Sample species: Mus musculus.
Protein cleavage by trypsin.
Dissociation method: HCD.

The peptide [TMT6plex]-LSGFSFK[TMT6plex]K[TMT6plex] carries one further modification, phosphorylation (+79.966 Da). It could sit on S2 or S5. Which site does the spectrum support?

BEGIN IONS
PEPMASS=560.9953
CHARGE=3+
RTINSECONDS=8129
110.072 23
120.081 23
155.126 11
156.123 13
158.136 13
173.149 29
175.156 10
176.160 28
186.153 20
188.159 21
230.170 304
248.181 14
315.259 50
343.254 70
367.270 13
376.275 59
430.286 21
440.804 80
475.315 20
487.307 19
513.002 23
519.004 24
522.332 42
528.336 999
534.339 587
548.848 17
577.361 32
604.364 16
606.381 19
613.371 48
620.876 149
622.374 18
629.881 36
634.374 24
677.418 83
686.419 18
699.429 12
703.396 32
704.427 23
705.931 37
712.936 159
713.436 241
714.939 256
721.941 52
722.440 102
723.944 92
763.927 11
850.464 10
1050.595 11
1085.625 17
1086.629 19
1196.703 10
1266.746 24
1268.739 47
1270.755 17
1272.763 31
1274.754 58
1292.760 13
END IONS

Evidence: b2 at 430.286, b3 at 487.307 and b4 at 634.374. Fits S5. Does not fit S2. The answer is S5, corresponding to [TMT6plex]-LSGFS[Phospho]FK[TMT6plex]K[TMT6plex].

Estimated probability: 0.99
Annotated peaks: 376.275 is y1 | 367.270 is y2++ | 440.804 is y3++ | 343.254 is b1 | 430.286 is b2 | 487.307 is b3 | 634.374 is b4 | 475.315 is y4-H3PO4++ | 548.848 is y5-H3PO4++ | 577.361 is y6-H3PO4++ | 620.876 is y7-H3PO4++ | 703.396 is b5-H3PO4 | 850.464 is b6-H3PO4 | 604.364 is b7-H3PO4++ | 315.259 is a1 | 606.381 is a4 | 528.336 is precursor-H3PO4+++ | 120.081 is immonium F | 230.170 is whole tag